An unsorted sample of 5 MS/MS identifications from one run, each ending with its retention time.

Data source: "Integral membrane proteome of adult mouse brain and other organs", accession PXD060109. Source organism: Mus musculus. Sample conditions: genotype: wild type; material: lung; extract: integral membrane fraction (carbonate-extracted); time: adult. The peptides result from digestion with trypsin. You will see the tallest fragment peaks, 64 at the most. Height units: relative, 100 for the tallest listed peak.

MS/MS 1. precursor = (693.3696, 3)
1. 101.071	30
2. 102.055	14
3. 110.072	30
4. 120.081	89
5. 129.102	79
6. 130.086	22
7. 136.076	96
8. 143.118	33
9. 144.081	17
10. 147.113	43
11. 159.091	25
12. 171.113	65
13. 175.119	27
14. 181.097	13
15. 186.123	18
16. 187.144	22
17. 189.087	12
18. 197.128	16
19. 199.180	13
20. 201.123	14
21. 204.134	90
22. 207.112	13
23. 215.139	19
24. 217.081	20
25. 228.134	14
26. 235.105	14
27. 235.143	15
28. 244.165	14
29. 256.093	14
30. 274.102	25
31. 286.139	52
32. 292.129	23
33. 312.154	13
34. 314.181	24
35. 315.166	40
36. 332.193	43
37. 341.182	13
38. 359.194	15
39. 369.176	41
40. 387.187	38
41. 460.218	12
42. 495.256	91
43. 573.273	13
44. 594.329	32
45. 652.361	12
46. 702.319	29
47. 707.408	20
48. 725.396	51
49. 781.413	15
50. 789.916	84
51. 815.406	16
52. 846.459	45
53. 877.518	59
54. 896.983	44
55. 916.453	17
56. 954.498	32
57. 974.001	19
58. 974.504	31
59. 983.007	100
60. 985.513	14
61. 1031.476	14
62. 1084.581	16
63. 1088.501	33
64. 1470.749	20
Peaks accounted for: 983.01 y18²⁺, 136.08 imm Y, 495.26 y4, 204.13 y2, 120.08 imm F, 789.92 y14²⁺, 129.10 y1-H2O, 171.11 b2, 877.52 y8, 286.14 b3, 725.40 y13²⁺, 846.46 y15²⁺, 896.98 y16²⁺, 147.11 y1, 332.19 y3, 369.18 b4-H2O, 315.17 y3-NH3, 387.19 b4, 143.12 a2, 594.33 y5, 954.50 y17²⁺, 974.50 y18-H2O²⁺ iso1, 101.07 imm Q, 274.10 internal GDT, 314.18 y3-H2O, 292.13 internal YQ, 187.14 internal TI-CO, 130.09 y1-NH3, 217.08 internal DT, 707.41 y6, 215.14 internal TI, 974.00 y18-H2O²⁺, 186.12 y2-H2O, 197.13 internal TI-H2O, 359.19 a4, 102.06 imm E, 256.09 internal GDT-H2O, 189.09 internal DT-CO
Putative IDs:
1. IGDTIEFRGPN[Deamidated]GLLVYQGK | 95%
Retention time: 110.0 min

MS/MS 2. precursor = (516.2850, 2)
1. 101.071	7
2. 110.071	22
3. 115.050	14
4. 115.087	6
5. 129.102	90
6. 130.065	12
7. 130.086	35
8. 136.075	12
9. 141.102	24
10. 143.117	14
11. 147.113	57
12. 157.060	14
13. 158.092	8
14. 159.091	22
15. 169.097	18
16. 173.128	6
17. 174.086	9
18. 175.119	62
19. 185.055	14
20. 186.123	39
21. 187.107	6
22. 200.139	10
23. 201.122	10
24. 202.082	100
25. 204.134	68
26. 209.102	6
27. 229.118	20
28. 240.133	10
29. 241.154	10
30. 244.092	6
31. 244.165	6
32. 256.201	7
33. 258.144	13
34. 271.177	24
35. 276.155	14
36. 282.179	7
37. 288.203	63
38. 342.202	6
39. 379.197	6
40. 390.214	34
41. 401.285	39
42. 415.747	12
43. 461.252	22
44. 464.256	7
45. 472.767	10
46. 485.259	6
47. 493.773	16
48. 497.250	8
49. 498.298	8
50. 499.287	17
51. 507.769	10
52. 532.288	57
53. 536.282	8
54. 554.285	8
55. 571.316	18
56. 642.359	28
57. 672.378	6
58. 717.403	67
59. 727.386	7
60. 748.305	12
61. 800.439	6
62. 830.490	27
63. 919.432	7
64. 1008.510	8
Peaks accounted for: 202.08 b2, 129.10 y1-H2O, 204.13 y2, 717.40 y6, 532.29 y5, 147.11 y1, 186.12 y2-H2O, 130.09 y1-NH3, 390.21 y3, 642.36 b6, 830.49 y7, 461.25 y4, 159.09 imm W, 571.32 b5, 185.06 b2-NH3, 415.75 y7²⁺, 472.77 y8²⁺, 507.77 precursor-NH3²⁺, 174.09 a2, 464.26 y8-NH3²⁺, 187.11 y2-NH3
Putative IDs:
1. SNIK[Carbamidomethyl]AAWGK | 90%
Retention time: 40.2 min

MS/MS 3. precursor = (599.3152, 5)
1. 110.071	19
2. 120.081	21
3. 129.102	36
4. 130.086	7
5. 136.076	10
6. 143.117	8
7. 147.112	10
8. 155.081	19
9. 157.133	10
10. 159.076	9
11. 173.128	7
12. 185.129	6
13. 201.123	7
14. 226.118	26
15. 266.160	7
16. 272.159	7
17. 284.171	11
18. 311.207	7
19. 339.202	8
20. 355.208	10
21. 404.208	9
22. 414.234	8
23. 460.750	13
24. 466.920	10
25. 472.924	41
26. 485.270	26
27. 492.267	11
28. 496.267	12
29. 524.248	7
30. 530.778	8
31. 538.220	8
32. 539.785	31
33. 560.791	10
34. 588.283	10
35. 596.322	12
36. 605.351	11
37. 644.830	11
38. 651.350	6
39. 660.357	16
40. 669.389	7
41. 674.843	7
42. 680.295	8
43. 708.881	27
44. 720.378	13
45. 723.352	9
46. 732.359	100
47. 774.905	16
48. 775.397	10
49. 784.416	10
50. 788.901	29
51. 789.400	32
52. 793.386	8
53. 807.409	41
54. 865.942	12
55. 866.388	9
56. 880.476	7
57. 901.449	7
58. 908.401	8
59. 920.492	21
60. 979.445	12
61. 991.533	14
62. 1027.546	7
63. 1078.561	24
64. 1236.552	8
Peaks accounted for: 732.36 b15²⁺, 472.92 y14³⁺, 807.41 y7, 129.10 y1-H2O, 789.40 y7-H2O, 539.79 y10²⁺, 788.90 b16²⁺, 708.88 y14²⁺, 226.12 internal PGA, 485.27 b5, 1078.56 y10, 920.49 y8, 110.07 imm H, 155.08 internal PG, 660.36 y13²⁺, 991.53 y9, 460.75 y8²⁺, 720.38 y6, 865.94 b18²⁺, 596.32 y11²⁺, 496.27 y9²⁺, 605.35 y5, 492.27 y4, 284.17 y2, 147.11 y1, 775.40 y23³⁺, 157.13 internal AL-CO, 560.79 b12²⁺, 355.21 y3, 784.42 b8, 723.35 b15-H2O²⁺, 159.08 internal SA, 404.21 y7²⁺, 414.23 b4, 530.78 y10-H2O²⁺, 339.20 internal LPGA, 266.16 y2-H2O, 674.84 b14²⁺, 669.39 b7, 130.09 y1-NH3, 201.12 internal LS, 173.13 internal LS-CO, 272.16 internal ALS, 901.45 b19²⁺, 651.35 y13-H2O²⁺, 185.13 internal AL
Putative IDs:
1. KVADALAS[Formyl]AAGHLDDLPGALSALSDLHAHK | 90%
Retention time: 133.7 min

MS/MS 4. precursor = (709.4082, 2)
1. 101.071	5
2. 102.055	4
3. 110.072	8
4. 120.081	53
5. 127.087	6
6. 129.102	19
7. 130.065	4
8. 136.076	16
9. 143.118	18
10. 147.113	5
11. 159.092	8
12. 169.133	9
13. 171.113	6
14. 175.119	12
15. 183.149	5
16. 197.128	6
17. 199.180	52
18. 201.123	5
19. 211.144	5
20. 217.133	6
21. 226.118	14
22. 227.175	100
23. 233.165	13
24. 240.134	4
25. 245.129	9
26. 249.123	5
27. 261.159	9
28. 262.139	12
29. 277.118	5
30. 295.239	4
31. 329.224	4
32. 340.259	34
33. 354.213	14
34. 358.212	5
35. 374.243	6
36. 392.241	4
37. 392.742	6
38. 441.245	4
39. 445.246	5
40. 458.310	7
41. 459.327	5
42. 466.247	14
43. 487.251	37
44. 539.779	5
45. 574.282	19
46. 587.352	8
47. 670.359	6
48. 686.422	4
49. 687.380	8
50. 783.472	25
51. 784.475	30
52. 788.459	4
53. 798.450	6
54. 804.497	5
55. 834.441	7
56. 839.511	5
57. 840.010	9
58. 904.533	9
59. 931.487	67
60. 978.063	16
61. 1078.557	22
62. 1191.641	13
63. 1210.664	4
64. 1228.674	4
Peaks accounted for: 227.18 b2, 931.49 y8, 120.08 imm F, 199.18 a2, 487.25 y4, 340.26 b3, 1078.56 y9, 574.28 y5, 354.21 internal PQK, 226.12 internal PQ, 466.25 y8²⁺, 1191.64 y10, 233.17 internal LF-CO, 262.14 y2, 245.13 internal FP, 261.16 internal LF, 834.44 y7, 217.13 internal FP-CO, 374.24 internal LLF, 670.36 internal PFLSPQ, 358.21 internal LFP, 101.07 imm Q, 539.78 y9²⁺, 445.25 internal PFLS, 201.12 internal LS, 441.25 internal SPQK
Putative IDs:
1. LLLFPFLSPQKD | 99%
Retention time: 138.8 min

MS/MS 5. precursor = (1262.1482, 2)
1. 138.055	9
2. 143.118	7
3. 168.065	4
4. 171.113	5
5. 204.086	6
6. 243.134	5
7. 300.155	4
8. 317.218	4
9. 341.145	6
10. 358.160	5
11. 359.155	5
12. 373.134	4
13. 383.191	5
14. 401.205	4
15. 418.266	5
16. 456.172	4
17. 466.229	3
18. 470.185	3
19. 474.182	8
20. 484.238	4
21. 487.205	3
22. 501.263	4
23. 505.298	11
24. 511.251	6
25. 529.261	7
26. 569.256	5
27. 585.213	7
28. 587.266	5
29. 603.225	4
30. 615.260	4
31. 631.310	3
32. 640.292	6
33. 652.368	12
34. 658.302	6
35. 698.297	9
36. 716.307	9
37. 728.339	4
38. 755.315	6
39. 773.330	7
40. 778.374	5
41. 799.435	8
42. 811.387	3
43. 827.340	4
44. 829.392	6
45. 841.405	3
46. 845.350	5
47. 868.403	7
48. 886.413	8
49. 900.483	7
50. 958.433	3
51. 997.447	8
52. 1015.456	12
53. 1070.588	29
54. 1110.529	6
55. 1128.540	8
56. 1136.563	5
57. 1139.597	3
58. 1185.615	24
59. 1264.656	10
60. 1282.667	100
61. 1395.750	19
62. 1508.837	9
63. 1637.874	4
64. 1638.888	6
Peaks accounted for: 1282.67 y12, 1070.59 y10, 1185.62 y11, 1395.75 y13, 652.37 y6, 1015.46 b10, 505.30 y5, 1264.66 y12-H2O, 1508.84 y14, 886.41 b9, 1128.54 b11, 997.45 b10-H2O, 799.44 y7, 868.40 b9-H2O, 143.12 a2, 529.26 b6, 900.48 y8, 773.33 b8, 755.32 b8-H2O, 1638.89 y15 iso1, 658.30 b7, 1110.53 b11-H2O, 511.25 b6-H2O, 640.29 b7-H2O, 171.11 b2, 418.27 y4, 359.16 internal ETGA, 383.19 b4-H2O, 243.13 internal IE, 358.16 internal EDL, 501.26 a6, 1637.87 y15, 401.21 b4, 317.22 y3, 300.16 b3, 373.13 internal GAED, 484.24 internal PN[Deamidated]GLT, 487.21 internal EDLE, 631.31 internal PN[Deamidated]GLTF
Putative IDs:
1. GIETGAEDLEILPN[Deamidated]GLTFFSTGLK | 99%
Retention time: 139.0 min